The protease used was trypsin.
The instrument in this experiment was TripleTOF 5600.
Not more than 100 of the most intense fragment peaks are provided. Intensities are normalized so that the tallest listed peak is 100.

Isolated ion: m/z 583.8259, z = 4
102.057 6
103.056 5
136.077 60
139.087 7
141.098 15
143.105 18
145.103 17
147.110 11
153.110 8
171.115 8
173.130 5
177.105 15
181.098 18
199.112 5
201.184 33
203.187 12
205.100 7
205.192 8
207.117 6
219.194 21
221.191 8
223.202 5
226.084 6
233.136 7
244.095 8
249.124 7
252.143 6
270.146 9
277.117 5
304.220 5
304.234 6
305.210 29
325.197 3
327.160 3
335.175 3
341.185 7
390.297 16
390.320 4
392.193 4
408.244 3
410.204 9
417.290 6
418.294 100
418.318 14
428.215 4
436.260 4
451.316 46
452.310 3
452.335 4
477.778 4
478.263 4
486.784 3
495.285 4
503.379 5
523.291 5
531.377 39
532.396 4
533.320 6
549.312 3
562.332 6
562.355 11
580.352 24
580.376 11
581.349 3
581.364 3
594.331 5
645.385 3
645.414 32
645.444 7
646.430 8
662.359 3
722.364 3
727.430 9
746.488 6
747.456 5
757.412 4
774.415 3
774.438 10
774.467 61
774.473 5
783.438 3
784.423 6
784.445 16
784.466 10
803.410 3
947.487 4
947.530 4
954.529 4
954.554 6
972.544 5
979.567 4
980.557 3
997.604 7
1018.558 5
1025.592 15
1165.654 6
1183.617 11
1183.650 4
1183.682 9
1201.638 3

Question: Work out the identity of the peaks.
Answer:
451.32  y1
580.35  y2
727.43  y3
784.45  y4
947.53  y5
1018.56  y6
418.29  b1
531.38  b2
645.41  b3
774.47  b4
972.54  b6
562.36  y2-18
1201.64  y8-17
954.55  b6-18
1025.59  b7-18
1183.65  b9-18
390.30  a1
503.38  a2
249.12  internal FE-28
277.12  internal FE
136.08  Imm-Y
305.21  tag ion

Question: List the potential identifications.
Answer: [iTRAQ8plex]-IINEPTAASLAYGFEK[iTRAQ8plex], 99%

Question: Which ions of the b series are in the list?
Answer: b1, b2, b3, b4 and b6.

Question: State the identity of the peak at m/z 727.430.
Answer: m/z 727.430 is y3: the last 3 residues (FEK), charge 1+.

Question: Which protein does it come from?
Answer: Uncharacterized protein (Ahy_B04g069270, A0A444ZC42), residues 235 to 250; the same sequence is also encoded elsewhere (other genes: 1).

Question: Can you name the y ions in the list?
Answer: y1, y2, y3, y4, y5 and y6.